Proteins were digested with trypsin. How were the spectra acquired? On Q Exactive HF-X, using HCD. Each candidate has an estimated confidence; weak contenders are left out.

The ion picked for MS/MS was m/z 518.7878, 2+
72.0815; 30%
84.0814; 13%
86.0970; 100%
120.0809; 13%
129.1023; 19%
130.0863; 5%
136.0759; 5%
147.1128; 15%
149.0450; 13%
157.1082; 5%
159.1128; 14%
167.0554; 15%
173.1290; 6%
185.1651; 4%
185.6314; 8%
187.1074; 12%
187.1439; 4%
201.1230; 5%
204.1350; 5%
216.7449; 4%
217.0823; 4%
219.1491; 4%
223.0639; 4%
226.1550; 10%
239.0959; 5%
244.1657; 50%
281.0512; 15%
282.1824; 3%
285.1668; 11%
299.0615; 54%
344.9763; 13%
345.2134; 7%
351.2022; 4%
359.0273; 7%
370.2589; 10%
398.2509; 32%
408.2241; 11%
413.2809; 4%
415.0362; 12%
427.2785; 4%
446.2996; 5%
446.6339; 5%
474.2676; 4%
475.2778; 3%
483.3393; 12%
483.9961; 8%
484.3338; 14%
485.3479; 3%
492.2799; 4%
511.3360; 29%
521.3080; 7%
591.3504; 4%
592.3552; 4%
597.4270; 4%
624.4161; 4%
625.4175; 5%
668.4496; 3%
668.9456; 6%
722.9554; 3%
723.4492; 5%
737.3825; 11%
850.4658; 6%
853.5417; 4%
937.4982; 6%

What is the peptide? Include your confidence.
VSLSEIGFGK
ID confidence: 99%
Also possible: none found

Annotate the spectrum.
[(147.1128, "y1"), (204.1350, "y2"), (351.2022, "y3"), (408.2241, "y4"), (521.3080, "y5"), (737.3825, "y7"), (850.4658, "y8"), (937.4982, "y9"), (187.1074, "b2"), (129.1023, "y1-H2O"), (130.0863, "y1-NH3"), (282.1824, "b3-H2O"), (159.1128, "a2"), (72.0815, "imm V"), (84.0814, "imm K-NH3"), (86.0970, "imm L/I"), (120.0809, "imm F")]
Likely also present: RQILLPFRKPLIVFTPK [z=4] - y2 244.1657, b2 285.1668, y3 345.2134, b3 398.2509, y4 492.2799, b4 511.3360, y5 591.3504, b5 624.4161